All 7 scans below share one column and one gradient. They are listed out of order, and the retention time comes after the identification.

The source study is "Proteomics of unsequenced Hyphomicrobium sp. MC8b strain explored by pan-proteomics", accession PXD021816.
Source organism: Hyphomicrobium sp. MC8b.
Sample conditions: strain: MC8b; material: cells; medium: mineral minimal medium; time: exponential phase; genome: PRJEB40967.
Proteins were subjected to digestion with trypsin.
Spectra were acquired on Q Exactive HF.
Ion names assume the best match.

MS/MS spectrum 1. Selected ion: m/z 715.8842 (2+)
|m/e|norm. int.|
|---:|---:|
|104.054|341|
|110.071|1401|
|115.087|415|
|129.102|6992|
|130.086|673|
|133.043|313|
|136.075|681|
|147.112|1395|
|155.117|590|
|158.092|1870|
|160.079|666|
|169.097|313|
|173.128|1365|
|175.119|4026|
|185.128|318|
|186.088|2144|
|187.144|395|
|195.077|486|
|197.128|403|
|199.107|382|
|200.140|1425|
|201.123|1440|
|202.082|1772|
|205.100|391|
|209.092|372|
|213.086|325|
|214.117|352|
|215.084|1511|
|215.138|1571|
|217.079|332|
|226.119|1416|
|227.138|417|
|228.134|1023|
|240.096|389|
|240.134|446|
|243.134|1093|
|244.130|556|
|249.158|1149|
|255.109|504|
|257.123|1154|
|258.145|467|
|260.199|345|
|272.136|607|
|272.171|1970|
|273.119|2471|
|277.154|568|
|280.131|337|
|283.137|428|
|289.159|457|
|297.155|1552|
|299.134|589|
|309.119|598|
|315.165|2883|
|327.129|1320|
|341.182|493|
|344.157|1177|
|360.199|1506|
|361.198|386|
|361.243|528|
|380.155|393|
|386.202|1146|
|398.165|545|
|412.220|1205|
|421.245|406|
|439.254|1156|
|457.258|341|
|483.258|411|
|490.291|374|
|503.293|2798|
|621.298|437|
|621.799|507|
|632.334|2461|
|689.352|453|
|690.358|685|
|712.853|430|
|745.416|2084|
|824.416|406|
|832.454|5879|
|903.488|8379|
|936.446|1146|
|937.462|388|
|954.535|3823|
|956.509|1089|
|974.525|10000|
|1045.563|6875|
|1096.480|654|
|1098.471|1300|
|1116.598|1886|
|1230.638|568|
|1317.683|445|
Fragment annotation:
158.092 y1-NH3
173.128 a2
175.119 y1
186.088 internal NA
187.144 internal TI-CO
197.128 internal TI-H2O
200.140 internal IN-CO
201.123 b2
202.082 internal SN
214.117 internal AAA
215.138 internal TI
228.134 internal IN
243.134 internal IE
255.109 internal SNA-H2O
257.123 internal NAA
272.136 y2-NH3
273.119 internal SNA
289.159 y2
297.155 b3-H2O
315.165 b3
344.157 internal SNAA
386.202 b4
503.293 y4
632.334 y5
745.416 y6
832.454 y7
903.488 y8
956.509 y9-H2O
974.525 y9
1045.563 y10
1116.598 y11
1230.638 y12
1317.683 y13
Candidates: {"ISNAAAASIETINR": "high"}
RT: 44.3 min

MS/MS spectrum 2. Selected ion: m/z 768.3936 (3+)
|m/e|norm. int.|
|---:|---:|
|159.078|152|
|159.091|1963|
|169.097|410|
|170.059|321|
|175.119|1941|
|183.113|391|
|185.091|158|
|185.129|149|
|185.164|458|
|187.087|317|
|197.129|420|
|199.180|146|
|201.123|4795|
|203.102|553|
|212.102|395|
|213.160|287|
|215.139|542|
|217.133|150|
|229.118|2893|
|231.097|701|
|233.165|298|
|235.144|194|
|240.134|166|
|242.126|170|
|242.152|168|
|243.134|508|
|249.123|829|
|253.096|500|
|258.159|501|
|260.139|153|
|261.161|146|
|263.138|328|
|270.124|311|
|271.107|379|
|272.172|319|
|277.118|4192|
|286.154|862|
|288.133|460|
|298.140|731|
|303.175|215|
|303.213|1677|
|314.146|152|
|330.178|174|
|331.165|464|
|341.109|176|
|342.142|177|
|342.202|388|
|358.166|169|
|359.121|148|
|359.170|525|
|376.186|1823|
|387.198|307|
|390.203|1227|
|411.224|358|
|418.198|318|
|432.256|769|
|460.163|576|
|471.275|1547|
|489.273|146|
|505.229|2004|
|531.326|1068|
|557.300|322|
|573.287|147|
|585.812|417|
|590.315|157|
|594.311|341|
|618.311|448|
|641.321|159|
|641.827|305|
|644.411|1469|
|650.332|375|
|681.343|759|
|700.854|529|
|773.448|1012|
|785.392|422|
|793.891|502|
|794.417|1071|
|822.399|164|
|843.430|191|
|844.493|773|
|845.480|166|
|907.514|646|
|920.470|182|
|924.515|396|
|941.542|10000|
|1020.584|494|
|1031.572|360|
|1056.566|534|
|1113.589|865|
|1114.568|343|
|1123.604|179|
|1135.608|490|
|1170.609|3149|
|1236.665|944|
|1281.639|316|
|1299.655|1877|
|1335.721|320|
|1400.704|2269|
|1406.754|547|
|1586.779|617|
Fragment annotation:
159.091 imm. W
169.097 internal PA
175.119 y1
185.164 internal IV-CO
201.123 a2
203.102 internal TE-CO
213.160 internal IV
215.139 internal EI-CO
229.118 b2
231.097 internal TE
233.165 internal LF-CO
243.134 internal EI
249.123 internal FE-CO
258.159 internal VW-CO
260.139 internal WT-CO
261.161 internal LF
270.124 internal WT-H2O
277.118 internal FE
286.154 internal VW
288.133 internal WT
298.140 internal PAE
303.213 y2
342.202 internal EIV
359.121 internal EGGD
376.186 b3
390.203 internal LFE
411.224 internal PAEI
432.256 y3
471.275 y8 2+
489.273 internal FEIV
505.229 b4
531.326 y4
557.300 y10 2+
585.812 y11 2+
590.315 a5
618.311 b5
641.321 y12-H2O 2+
644.411 y5
650.332 y12 2+
700.854 y13 2+
773.448 y6
785.392 y14-NH3 2+
793.891 y14 2+
843.430 y15 2+
844.493 y7
924.515 y8-NH3
941.542 y8
1056.566 y9
1113.589 y10
1170.609 y11
1281.639 y12-H2O
1299.655 y12
1400.704 y13
1586.779 y14
Candidates: {"DLFEIVWTEGGDPAEIVEKR": "high"}
RT: 84.3 min

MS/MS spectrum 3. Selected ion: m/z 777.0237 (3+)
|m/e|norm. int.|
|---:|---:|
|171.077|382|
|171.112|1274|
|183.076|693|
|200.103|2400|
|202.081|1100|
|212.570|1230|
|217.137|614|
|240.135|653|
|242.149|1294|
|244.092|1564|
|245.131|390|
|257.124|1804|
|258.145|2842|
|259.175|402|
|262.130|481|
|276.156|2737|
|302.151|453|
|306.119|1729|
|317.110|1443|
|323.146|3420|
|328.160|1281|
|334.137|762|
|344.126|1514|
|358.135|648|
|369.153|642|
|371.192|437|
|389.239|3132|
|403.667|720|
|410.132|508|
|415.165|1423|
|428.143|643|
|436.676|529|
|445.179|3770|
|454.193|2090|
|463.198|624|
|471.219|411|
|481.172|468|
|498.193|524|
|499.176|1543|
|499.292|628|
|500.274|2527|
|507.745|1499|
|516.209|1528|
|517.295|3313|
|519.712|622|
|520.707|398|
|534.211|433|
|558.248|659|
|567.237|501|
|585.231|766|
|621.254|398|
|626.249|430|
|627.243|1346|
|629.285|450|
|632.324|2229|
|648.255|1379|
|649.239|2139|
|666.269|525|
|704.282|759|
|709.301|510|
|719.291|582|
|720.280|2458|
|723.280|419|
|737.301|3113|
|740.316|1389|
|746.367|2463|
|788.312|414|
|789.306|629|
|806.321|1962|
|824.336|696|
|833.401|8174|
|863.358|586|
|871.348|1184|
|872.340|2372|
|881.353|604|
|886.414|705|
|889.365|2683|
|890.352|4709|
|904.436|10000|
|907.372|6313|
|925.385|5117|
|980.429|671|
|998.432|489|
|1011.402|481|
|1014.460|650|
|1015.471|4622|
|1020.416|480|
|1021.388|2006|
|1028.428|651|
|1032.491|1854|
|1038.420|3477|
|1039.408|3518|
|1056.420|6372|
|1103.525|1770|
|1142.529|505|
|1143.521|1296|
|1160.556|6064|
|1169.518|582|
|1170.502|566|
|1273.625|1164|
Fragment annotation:
171.112 internal IG
200.103 internal AQ
202.081 internal SN
217.137 internal MI-CO
242.149 internal QL
244.092 internal DQ
245.131 internal MI
257.124 internal GAQ
258.145 y2-H2O
276.156 y2
302.151 internal MIG
306.119 b3-NH3
317.110 internal SND
323.146 b3
328.160 internal GAQA
344.126 internal PMD
358.135 internal NDQ
369.153 b7 2+
371.192 internal QLE
389.239 y3
403.667 b8-H2O 2+
415.165 internal PMDA
454.193 b9-H2O 2+
463.198 b9 2+
471.219 internal NDQL
499.292 y4-H2O
500.274 y4-NH3
507.745 y9-H2O 2+
517.295 y4
519.712 b10-H2O 2+
534.211 b5-NH3
632.324 y5
648.255 b6-H2O
649.239 b6-NH3
666.269 b6
719.291 b7-H2O
720.280 b7-NH3
737.301 b7
740.316 b15-NH3 2+
746.367 y6
806.321 b8-H2O
824.336 b8
833.401 y7
886.414 y8-H2O
904.436 y8
907.372 b9-H2O
925.385 b9
1015.471 y9-NH3
1028.428 a10
1032.491 y9
1038.420 b10-H2O
1039.408 b10-NH3
1056.420 b10
1103.525 y10
1142.529 y11-H2O
1143.521 y11-NH3
1160.556 y11
1169.518 b11
1273.625 y12
Candidates: {"QGHPMDASTMIGAQASNDQLEK": "high"}
RT: 44.5 min

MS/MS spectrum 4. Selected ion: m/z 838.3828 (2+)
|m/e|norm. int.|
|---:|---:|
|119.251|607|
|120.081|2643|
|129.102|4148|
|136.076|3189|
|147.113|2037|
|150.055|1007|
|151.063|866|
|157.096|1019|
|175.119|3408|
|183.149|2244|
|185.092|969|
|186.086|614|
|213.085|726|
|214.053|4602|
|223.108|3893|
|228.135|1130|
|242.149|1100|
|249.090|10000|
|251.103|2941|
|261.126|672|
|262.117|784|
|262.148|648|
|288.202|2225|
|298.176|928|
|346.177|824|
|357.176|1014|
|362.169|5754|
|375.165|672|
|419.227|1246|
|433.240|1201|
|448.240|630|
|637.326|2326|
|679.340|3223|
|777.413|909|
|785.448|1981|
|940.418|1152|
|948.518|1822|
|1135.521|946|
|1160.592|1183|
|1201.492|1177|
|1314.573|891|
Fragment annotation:
120.081 imm. F
129.102 y1-H2O
147.113 y1
185.092 b2-CH4SO
249.090 b2
298.176 b3-CH4SO
362.169 b3
433.240 y4
637.326 y6
940.418 y9
1201.492 y11
Candidates: {"TM[Oxidation]LLC[Carbamidomethyl]TGDMGFASQK": "fairly high"}
RT: 60.9 min

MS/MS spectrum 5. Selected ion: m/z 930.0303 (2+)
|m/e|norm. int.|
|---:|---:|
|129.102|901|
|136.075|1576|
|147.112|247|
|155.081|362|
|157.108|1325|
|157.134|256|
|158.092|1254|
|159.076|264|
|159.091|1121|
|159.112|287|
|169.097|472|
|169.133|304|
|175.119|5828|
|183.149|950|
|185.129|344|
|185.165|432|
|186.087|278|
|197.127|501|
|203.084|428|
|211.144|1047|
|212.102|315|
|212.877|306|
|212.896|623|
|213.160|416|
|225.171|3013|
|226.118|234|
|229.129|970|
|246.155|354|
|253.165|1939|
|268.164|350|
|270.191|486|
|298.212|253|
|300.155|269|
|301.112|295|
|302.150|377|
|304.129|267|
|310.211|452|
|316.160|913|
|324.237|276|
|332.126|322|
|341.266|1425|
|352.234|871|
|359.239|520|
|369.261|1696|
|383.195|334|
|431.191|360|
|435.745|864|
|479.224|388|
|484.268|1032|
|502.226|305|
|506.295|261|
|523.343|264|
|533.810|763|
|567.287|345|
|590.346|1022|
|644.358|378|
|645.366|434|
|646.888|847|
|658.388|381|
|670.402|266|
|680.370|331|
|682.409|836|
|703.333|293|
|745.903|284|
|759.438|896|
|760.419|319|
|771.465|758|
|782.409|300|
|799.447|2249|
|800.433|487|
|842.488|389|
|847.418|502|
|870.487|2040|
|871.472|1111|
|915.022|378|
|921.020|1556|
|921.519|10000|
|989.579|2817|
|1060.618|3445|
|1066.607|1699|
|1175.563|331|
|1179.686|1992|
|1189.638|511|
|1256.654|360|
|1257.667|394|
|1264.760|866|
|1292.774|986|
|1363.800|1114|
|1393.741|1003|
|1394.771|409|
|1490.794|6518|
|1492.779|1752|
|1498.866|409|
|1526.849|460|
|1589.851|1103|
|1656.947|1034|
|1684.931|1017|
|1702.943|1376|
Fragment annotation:
136.075 imm. Y
155.081 internal PG
157.108 y1-H2O
157.134 internal LA-CO
158.092 y1-NH3
159.076 internal SA
169.097 internal AP
169.133 internal VP-CO
175.119 y1
185.129 internal LA
185.165 internal LV-CO
197.127 internal VP
213.160 internal LV
229.129 y2-NH3
246.155 y2
253.165 b2-NH3
268.164 internal APV
270.191 b2
298.212 internal LLA
302.150 internal PGF
310.211 internal LVP
316.160 y3-NH3
341.266 a3
352.234 b3-NH3
369.261 b3
431.191 internal PGFE
435.745 b8 2+
479.224 y4-NH3
484.268 b9 2+
502.226 internal PGFEA
523.343 b5
533.810 b10 2+
567.287 y5
590.346 b11 2+
646.888 b12 2+
670.402 b6
680.370 y6
682.409 b13 2+
745.903 y14 2+
782.409 b7-NH3
799.447 b7
842.488 a8
870.487 b8
921.020 parent-H2O 2+
921.519 parent-NH3 2+
989.579 y9
1060.618 y10
1066.607 b10
1179.686 b11
1189.638 y11
1292.774 b12
1363.800 b13
1393.741 y13
1490.794 y14
1498.866 a14
1526.849 b14
1589.851 y15
1656.947 a16
1684.931 b16
1702.943 y16
Candidates: {"RLVPGFEAPVLLAYSAR": "high"}
RT: 78.0 min

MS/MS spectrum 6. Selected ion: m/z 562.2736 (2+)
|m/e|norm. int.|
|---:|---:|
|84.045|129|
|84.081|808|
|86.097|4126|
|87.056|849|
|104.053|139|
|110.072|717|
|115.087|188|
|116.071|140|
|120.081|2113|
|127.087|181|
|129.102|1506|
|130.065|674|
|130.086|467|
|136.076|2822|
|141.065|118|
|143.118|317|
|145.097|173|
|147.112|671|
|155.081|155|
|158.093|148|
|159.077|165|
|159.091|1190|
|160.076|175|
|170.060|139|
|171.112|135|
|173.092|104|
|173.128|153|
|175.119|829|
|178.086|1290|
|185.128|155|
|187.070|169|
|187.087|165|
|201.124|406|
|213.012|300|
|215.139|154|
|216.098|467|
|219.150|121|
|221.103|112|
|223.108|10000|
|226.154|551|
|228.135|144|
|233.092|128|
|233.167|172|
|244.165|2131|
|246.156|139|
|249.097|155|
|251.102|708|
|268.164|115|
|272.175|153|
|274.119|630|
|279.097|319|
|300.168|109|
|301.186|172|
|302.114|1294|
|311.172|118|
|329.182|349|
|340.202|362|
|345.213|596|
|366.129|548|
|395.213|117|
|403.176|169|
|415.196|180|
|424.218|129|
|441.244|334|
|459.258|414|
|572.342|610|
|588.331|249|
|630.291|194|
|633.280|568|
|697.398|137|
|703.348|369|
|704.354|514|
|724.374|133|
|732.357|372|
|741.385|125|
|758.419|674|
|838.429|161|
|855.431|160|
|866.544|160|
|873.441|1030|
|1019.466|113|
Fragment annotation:
84.081 imm. K-NH3
86.097 imm. L/I
87.056 imm. N
129.102 y1-H2O
130.086 y1-NH3
136.076 imm. Y
147.112 y1
159.091 imm. W
216.098 internal NT
223.108 a2
226.154 y2-H2O
228.135 internal LN
233.092 b2-H2O
244.165 y2
251.102 b2
272.175 internal WL-CO
274.119 internal DW-CO
279.097 internal YD
300.168 internal WL
302.114 internal DW
311.172 internal LNT-H2O
329.182 internal LNT
345.213 y3
366.129 b3
415.196 internal DWL
441.244 y4-H2O
459.258 y4
572.342 y5
741.385 y6-NH3
758.419 y6
855.431 y7-H2O
873.441 y7
Candidates: {"SYDWLNTPK": "high"}
RT: 55.2 min

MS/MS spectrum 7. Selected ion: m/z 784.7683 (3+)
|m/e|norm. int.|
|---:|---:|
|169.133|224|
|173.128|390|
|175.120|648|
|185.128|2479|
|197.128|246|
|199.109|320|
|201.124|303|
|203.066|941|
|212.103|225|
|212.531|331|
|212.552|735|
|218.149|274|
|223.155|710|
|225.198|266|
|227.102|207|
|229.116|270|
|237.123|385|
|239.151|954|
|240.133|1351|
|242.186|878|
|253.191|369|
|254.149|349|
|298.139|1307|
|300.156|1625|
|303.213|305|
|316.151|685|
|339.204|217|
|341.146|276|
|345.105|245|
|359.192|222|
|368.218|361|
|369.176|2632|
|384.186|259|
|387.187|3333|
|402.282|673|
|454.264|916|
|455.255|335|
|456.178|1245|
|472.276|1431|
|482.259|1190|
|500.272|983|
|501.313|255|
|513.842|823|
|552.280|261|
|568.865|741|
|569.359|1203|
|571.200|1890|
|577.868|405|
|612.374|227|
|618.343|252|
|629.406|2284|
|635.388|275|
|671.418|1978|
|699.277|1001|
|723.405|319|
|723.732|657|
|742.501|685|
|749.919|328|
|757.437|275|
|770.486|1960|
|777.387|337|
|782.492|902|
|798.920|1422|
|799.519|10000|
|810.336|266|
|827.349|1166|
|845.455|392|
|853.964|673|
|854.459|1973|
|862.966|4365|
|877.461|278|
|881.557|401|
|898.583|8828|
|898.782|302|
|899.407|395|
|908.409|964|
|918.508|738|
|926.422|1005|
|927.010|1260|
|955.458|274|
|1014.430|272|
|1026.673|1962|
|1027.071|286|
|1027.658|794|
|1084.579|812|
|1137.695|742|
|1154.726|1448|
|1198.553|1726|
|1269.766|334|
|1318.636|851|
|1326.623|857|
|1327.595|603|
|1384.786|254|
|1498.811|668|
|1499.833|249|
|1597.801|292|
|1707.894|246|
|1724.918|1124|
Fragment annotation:
173.128 internal SL-CO
185.128 b2
199.109 internal PE-CO
201.124 internal SL
203.066 internal DS
227.102 internal PE
229.116 internal LD
242.186 internal LK
298.139 internal LDS-H2O
300.156 b3
303.213 y2
316.151 internal LDS
341.146 internal PEN
345.105 internal NDD
359.192 a4
369.176 b4-H2O
387.187 b4
402.282 y3
472.276 a5
482.259 b5-H2O
500.272 b5
513.842 y9 2+
569.359 y10-NH3 2+
571.200 internal PENDD
577.868 y10 2+
612.374 y5-NH3
629.406 y5
635.388 y11 2+
742.501 y6
749.919 y13 2+
777.387 b14 2+
782.492 y7-NH3
799.519 y7
853.964 y15-H2O 2+
854.459 b8
862.966 y15 2+
881.557 y8-NH3
898.583 y8
918.508 y16-NH3 2+
927.010 y16 2+
1026.673 y9
1027.071 y18 2+
1084.579 y19 2+
1137.695 y10-NH3
1154.726 y10
1198.553 b11
1269.766 y11
1326.623 b12
1384.786 y12
1498.811 y13
1707.894 y15-NH3
1724.918 y15
Candidates: {"ALDSLKPENDDQKVGINIVRK": "high"}
RT: 39.6 min